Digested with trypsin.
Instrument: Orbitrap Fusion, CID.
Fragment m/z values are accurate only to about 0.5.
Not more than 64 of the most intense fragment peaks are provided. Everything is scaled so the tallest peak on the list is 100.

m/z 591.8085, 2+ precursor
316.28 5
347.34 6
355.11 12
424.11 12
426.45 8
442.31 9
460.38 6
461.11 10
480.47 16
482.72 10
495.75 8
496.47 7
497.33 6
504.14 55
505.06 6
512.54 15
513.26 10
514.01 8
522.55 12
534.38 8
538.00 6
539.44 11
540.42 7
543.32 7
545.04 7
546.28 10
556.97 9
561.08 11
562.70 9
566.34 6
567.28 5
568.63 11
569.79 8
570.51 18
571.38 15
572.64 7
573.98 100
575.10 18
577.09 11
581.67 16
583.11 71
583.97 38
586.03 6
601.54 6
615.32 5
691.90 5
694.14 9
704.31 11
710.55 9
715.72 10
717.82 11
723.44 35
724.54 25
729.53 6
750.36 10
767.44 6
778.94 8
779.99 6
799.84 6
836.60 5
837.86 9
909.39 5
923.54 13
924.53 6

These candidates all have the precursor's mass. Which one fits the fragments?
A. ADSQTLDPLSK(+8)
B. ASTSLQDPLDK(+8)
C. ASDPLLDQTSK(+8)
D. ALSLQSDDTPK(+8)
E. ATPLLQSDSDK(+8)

B, which is ASTSLQDPLDK(+8). In terms of matched b and y ions, the counts are 3 for A, 7 for B, 3 for C, 3 for D and 1 for E.

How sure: almost certain
Peaks accounted for: y4 480.47, y6 723.44, y7 836.60, y8 923.54, b4 347.34, b5 460.38, b5-H2O 442.31, p-H2O(2+) 583.11, y8 M+1 924.53